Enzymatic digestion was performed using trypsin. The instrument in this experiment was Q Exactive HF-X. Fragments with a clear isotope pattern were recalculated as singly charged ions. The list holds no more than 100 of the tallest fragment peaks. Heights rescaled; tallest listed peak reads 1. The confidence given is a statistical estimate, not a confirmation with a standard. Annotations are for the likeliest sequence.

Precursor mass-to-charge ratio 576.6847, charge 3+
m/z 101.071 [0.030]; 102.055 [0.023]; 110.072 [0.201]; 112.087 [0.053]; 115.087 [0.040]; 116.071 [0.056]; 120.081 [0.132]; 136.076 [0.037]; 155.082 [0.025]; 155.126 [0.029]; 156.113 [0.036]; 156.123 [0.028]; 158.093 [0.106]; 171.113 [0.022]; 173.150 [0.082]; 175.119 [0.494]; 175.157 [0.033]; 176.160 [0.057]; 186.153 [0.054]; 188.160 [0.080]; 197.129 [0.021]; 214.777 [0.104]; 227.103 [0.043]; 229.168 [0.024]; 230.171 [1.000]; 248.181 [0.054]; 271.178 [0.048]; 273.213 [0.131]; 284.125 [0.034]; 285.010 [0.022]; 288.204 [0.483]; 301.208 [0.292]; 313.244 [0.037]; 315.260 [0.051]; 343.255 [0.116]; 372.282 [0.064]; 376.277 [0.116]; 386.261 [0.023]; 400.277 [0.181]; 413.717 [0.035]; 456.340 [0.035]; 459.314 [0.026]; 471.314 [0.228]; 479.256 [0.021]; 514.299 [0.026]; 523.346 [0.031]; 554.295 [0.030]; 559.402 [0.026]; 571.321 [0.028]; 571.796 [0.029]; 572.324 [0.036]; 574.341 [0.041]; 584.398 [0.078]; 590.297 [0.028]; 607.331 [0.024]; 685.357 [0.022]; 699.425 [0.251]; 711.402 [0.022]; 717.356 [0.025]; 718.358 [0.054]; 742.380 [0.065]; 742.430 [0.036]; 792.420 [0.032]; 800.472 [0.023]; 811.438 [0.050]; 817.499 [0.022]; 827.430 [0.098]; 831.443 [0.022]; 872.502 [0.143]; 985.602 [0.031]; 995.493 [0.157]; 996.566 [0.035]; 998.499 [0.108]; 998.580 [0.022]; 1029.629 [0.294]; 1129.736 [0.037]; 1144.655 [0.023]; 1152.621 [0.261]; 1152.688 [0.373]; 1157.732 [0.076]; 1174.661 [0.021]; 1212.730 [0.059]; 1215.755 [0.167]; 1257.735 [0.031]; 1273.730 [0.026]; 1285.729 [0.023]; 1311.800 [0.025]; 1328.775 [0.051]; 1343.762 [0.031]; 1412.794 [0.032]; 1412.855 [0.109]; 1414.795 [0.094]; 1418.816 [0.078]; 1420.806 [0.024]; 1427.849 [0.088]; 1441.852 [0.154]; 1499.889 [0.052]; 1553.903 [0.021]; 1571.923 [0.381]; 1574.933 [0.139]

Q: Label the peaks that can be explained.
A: {"175.119": "y(1)", "288.204": "y(2)", "514.299": "y(4)", "571.321": "y(5)", "1029.629": "y(7)", "1144.655": "y(8)", "1257.735": "y(9)", "1328.775": "y(10)", "1427.849": "y(11)", "301.208": "b(1)", "400.277": "b(2)", "471.314": "b(3)", "584.398": "b(4)", "699.425": "b(5)", "800.472": "b(6)", "1157.732": "b(7)", "1311.800": "b(9)", "158.093": "y(1)-NH3", "271.178": "y(2)-NH3", "554.295": "y(5)-NH3", "273.213": "a(1)", "372.282": "a(2)", "1129.736": "a(7)", "284.125": "int(GPE)", "574.341": "int(DTK[TMT6plex])", "102.055": "imm E", "112.087": "imm R-NH3", "230.171": "tag ion"}

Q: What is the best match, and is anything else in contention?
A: [TMT6plex]-AVALDTK[TMT6plex]GPEIR
Certainty: 99%

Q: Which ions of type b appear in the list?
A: b1, b2, b3, b4, b5, b6, b7 and b9.

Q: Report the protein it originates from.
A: Pyruvate kinase PKM (PKM, P14618), residues 109 to 120.